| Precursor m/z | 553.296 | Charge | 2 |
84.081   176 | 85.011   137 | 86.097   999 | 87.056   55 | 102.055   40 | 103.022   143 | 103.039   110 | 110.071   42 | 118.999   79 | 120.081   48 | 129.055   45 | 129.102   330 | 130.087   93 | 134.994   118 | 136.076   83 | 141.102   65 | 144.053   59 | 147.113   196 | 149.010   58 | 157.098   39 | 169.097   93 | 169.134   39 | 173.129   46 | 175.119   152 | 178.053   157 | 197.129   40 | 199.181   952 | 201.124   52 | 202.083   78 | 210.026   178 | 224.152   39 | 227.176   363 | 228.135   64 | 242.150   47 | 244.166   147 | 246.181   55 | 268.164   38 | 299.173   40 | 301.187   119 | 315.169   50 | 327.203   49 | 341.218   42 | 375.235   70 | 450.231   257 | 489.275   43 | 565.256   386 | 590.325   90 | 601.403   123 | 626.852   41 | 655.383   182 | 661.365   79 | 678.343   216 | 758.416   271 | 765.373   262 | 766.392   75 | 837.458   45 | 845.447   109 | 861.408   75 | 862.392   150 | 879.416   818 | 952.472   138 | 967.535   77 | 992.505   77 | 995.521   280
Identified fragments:
  175.119 y1
  450.231 y4
  565.256 y5
  678.343 y6
  765.373 y7
  879.416 y8
  992.505 y9
  227.176 b2
  341.218 b3
  861.408 y8-H2O
  862.392 y8-NH3
  199.181 a2
  173.129 int SI-CO
  201.124 int SI
  202.083 int NS
  228.135 int LN
  315.169 int LNS
  86.097 Imm-L/I
  87.056 Imm-N
Hits:
1) LLNSIDSTSR: 99%
Chemical formula: C45H80N14O18; Monoisotopic mass: 1104.5775 Da; Matched intensity: 53%; From protein: Proteasome component ECM29 (ECM29, P38737); Residues: 1849-1858; Taxon: Saccharomyces cerevisiae; Order not shown by the fragments: S7-S9

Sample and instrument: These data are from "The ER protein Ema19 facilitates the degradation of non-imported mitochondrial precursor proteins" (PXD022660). Species listed for the study: Chlamydomonas reinhardtii and Saccharomyces cerevisiae. Yeast grown in full glucose medium, glass-bead lysis, GFP-Trap pull-down, on-bead trypsin digest, C18 stage tips; 30 cm C18 column, 90 min gradient, Q Exactive HF, data-dependent top15 HCD. Recorded for this sample: material: cell lysate; medium: full medium with 2% glucose; extract: GFP-Trap co-immunoprecipitation, on-bead tryptic digest. Enzyme used for proteolysis: trypsin. Measurements were performed with Q Exactive HF as the instrument. Fragment m/z values are singly charged equivalents where a charge could be assigned, and as recorded otherwise.